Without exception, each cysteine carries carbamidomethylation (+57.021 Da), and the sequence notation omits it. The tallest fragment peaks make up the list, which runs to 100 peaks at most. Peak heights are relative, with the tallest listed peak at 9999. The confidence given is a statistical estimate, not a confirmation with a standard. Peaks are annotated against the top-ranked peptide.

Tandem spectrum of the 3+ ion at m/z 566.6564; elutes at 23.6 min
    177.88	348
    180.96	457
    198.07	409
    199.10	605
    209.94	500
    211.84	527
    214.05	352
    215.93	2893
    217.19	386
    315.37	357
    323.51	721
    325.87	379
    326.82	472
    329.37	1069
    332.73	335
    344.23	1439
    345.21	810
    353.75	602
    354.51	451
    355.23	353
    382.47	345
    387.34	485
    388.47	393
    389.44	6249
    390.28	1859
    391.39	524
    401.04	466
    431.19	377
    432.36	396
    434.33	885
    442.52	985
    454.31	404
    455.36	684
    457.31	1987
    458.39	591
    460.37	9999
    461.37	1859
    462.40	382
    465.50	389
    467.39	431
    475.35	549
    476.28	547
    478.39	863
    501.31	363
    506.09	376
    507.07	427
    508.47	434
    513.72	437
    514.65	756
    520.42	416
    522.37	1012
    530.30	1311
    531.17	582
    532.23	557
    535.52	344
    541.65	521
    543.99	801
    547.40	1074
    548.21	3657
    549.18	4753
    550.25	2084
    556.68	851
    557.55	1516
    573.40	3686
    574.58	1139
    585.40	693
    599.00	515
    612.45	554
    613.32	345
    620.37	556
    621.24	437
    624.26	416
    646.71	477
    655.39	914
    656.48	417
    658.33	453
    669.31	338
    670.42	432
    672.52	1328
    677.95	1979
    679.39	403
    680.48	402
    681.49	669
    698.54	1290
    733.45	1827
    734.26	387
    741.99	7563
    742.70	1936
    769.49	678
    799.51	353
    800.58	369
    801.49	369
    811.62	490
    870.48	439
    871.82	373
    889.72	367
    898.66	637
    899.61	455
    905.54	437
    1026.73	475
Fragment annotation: 389.44: y4; 460.37: y5; 573.40: y6; 672.52: y7; 800.58: y8; 557.55: y11^2; 677.95: y13^2; 741.99: y14^2; 344.23: b3; 457.31: b4; 585.40: b5; 698.54: b6; 769.49: b7; 1026.73: b9; 681.49: b6-NH3; 655.39: b12^2 or y7-NH3; 390.28: y4 isotope; 458.39: b4 isotope; 461.37: y5 isotope; 574.58: y6 isotope
First choice: SQQIQIAEKVLAGQGK (0.99)
Modified residues: none
Precursor mass error: +0.1 ppm
Protein match: Secreted protein (SLIV_22200, A0ABM5R4L6)
Taxon: Streptomyces lividans
Measured neutral mass: 1696.947 Da
Order not fixed by the main ion series: S1-Q2, G13-K16

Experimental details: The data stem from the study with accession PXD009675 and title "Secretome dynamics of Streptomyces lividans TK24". Species sampled: Streptomyces lividans TK24. The sample: strain: TK24; material: culture supernatant (secretome); medium: minimal medium; time: late-log exponential phase; method: in-solution digestion. Protease: trypsin. Fragmentation by CID. Low-resolution MS/MS; allow 0.5 m/z on fragment masses.